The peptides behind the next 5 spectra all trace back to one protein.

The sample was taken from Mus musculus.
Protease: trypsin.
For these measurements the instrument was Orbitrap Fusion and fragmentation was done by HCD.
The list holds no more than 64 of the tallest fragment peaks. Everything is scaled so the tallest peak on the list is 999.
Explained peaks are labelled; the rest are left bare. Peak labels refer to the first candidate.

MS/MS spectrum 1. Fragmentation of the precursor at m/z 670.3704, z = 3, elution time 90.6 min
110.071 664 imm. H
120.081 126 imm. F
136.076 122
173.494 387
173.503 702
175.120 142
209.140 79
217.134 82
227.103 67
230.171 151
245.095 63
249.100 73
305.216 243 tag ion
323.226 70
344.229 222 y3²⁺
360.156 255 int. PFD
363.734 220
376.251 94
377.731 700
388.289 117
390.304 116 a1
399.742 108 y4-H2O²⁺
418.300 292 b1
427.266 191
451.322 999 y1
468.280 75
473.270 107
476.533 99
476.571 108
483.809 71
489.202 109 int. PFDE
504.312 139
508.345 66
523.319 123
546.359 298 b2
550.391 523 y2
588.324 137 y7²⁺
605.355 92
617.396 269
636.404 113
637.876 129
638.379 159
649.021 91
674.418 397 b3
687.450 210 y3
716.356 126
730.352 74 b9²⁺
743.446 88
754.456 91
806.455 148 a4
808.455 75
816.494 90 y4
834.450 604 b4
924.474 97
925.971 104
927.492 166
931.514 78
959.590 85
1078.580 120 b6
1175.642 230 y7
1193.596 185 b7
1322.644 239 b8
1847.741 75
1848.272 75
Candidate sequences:
- [TMTpro]-LQQC[Carbamidomethyl]PFDEHVK[TMTpro], probability 0.90

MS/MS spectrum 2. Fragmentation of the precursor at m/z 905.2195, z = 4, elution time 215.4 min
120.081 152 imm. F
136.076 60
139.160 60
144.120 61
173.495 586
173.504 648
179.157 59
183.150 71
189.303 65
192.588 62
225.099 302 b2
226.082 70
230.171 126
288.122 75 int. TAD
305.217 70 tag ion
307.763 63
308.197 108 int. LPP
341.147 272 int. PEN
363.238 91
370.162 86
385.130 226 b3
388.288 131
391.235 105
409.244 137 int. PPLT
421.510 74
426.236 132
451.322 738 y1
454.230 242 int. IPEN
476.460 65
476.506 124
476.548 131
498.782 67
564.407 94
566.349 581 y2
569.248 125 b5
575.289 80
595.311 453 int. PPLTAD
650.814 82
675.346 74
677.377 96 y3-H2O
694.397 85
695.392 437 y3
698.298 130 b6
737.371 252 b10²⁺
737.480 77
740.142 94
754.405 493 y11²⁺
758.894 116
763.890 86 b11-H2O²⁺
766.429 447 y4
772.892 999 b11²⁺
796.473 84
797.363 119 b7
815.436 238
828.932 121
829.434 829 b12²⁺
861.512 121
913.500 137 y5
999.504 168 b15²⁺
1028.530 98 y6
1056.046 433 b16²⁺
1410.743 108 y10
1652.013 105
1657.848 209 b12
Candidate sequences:
- SHC[Carbamidomethyl]IAEVEK[TMTpro]DAIPENLPPLTADFAEDK[TMTpro], probability 0.99

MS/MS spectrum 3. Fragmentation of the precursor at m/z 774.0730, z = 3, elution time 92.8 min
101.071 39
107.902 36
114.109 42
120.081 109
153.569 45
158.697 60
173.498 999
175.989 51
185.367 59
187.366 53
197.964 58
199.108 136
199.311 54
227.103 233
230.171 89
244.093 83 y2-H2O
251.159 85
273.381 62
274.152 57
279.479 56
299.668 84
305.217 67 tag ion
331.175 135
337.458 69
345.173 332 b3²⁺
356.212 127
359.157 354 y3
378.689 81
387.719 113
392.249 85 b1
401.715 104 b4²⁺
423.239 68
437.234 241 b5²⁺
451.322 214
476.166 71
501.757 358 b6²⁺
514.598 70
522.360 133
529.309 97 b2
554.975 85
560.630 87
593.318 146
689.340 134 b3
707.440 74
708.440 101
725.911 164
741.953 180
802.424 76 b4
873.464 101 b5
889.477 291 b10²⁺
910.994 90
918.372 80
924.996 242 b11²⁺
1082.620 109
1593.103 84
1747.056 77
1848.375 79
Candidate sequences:
- [TMTpro]-SHC[Carbamidomethyl]IAEVEK[TMTpro]DAIPEN, probability 0.99

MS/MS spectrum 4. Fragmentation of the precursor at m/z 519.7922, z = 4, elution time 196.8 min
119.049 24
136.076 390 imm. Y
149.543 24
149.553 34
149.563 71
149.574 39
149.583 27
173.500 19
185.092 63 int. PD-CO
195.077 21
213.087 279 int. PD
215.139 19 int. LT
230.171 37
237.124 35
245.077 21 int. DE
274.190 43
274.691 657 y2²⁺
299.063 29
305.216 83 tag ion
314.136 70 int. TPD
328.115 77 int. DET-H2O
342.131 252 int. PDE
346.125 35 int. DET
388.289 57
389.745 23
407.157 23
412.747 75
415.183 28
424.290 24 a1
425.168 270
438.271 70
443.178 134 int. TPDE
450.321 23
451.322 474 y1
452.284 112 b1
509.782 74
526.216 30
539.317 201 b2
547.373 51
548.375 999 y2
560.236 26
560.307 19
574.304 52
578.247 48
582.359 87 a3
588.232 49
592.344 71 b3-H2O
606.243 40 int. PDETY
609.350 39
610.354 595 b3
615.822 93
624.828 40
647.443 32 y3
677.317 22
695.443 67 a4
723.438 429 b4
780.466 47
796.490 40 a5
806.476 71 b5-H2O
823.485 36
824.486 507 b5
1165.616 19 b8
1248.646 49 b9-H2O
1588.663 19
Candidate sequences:
- [TMTpro]-FSALTPDETYVPK[TMTpro], probability 0.99

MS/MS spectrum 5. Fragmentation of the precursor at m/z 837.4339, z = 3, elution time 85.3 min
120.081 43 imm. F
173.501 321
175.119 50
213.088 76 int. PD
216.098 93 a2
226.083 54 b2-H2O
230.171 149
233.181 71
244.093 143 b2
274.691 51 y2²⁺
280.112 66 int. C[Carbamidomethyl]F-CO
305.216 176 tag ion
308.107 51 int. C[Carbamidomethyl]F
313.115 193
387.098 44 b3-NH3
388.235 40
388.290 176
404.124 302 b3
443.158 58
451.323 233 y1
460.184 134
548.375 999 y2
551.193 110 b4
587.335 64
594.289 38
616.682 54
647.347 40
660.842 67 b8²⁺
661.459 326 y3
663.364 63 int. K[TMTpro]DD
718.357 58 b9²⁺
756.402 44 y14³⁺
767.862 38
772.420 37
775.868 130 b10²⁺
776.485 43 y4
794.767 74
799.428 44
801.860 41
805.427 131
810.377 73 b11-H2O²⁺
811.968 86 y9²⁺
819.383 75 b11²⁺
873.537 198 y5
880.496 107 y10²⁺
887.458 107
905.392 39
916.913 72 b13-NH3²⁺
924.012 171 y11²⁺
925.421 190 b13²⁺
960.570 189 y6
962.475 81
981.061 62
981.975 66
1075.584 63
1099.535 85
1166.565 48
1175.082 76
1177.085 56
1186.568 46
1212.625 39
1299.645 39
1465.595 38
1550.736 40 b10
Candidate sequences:
- NEC[Carbamidomethyl]FLSHK[TMTpro]DDSPDLPK[TMTpro], probability 0.99

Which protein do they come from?
Albumin (ALB, P02769, Bos taurus).

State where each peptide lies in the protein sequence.
LQQCPFDEHVK (55-65), NECFLSHKDDSPDLPK (123-138), SHCIAEVEKDAIPEN (310-324), SHCIAEVEKDAIPENLPPLTADFAEDK (310-336), FSALTPDETYVPK (511-523).

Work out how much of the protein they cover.
67 of 607 residues; coverage 11%.